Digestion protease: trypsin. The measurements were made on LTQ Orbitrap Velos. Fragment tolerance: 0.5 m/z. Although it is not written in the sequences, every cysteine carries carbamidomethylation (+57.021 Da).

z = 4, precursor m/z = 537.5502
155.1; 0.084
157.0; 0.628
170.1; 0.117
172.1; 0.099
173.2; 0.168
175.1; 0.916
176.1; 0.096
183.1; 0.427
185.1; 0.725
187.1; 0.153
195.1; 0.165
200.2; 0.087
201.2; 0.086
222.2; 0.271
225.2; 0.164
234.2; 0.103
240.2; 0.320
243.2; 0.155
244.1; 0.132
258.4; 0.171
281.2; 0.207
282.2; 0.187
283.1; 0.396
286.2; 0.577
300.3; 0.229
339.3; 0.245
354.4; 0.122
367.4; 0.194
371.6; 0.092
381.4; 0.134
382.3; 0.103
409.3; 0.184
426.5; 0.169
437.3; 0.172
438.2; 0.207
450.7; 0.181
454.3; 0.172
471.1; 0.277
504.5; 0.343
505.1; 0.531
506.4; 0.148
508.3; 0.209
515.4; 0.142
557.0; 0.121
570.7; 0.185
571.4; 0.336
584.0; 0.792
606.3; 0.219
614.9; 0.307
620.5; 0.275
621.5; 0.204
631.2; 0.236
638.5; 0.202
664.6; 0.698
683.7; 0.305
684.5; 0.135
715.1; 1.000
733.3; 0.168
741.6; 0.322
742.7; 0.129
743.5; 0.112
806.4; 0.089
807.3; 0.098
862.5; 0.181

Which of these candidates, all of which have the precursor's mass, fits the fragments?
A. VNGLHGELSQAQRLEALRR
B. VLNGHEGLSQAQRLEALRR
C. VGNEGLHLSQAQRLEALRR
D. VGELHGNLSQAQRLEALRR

D fits best.

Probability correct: 99%
Peak identities: {"y1": 175.1, "y4": 515.4, "y9++": 557.0, "y14++": 806.4, "y15+++": 584.0, "y18+++": 683.7, "b2": 157.0, "b3": 286.2, "b7++": 354.4, "b9++": 454.3, "y11++ or y17+++": 664.6}